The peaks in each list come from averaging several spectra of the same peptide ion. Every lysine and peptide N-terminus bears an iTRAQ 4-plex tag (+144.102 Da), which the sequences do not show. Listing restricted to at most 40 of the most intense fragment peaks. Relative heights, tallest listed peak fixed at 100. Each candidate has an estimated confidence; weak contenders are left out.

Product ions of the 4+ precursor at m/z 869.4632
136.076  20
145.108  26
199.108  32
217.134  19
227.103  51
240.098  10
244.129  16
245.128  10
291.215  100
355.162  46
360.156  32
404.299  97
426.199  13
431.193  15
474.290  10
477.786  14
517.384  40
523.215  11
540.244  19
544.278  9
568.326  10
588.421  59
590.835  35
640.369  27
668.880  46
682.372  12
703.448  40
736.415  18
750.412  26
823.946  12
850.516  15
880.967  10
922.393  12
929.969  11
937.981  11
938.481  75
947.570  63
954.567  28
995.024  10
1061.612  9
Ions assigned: 291.22 (y1+) | 404.30 (y2+) | 517.38 (y3+) | 588.42 (y4+) | 703.45 (y5+) | 850.52 (y6+) | 947.57 (y7+) | 474.29 (y7++) | 1061.61 (y8+) | 568.33 (b3+) | 682.37 (b4+) | 954.57 (b5+) | 477.79 (b5++) | 590.84 (b7++) | 640.37 (b8++) | 668.88 (b9++) | 750.41 (b10++) | 823.95 (b11++) | 880.97 (b12++) | 938.48 (b13++) | 995.02 (b14++) | 929.97 (b13-NH3++) | 199.11 (internal-PE-CO) | 217.13 (internal-PF-CO) | 227.10 (internal-PE) | 245.13 (internal-PF) | 355.16 (internal-PEQ) | 360.16 (internal-PFD) | 426.20 (internal-PEQA) | 431.19 (internal-PFDA) | 540.24 (internal-PEQAN) | 544.28 (internal-PFDAL) | 136.08 (immonium Y) | 145.11 (whole tag)
First choice: LFYNKPEVGYFNDLPEQANPFDALLK
Confidence: 99%
Lower-ranked matches: none close
Formula: C156[13C]9H244N35[15N]3O44 | Calculated mass: 3473.8237 Da | Bond coverage: 19 of 25

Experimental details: In terms of species, the sample is from Plasmodium falciparum. These are HCD spectra.